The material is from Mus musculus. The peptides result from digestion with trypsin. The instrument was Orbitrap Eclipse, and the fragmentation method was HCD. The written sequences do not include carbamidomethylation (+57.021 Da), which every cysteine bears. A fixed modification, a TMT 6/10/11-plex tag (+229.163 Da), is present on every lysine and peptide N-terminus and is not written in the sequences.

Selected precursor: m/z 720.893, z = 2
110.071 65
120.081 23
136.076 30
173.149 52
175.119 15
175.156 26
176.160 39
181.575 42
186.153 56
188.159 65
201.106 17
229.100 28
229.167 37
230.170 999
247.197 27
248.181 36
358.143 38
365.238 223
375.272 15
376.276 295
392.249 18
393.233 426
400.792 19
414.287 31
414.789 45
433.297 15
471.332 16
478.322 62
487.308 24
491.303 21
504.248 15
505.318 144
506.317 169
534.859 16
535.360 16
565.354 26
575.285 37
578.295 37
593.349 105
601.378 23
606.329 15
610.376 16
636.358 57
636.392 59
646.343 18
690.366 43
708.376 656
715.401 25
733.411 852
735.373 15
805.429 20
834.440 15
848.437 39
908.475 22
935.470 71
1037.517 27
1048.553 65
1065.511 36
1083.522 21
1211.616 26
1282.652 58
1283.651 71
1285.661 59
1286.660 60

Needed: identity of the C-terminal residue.
Residue: lysine (K).

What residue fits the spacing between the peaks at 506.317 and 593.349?
Between the peaks lies a gap of 87.032, matching serine (S), for which the residue mass is 87.032.

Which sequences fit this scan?
YLSDPMEK
How sure: 0.99

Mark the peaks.
- 136.076: imm(Y)
- 201.106: int. PM-CO
- 229.100: int. PM
- 230.170: whole tag
- 358.143: int. PME
- 365.238: a1
- 376.276: y1
- 393.233: b1
- 478.322: a2
- 487.308: y2-H2O
- 505.318: y2
- 506.317: b2
- 565.354: a3
- 593.349: b3
- 636.358: y3
- 690.366: b4-H2O
- 708.376: b4
- 715.401: y4-H2O
- 733.411: y4
- 805.429: b5
- 848.437: y5
- 935.470: y6
- 1037.517: a7
- 1048.553: y7
- 1065.511: b7

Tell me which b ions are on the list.
b1, b2, b3, b4, b5 and b7.

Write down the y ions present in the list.
y1, y2, y3, y4, y5, y6 and y7.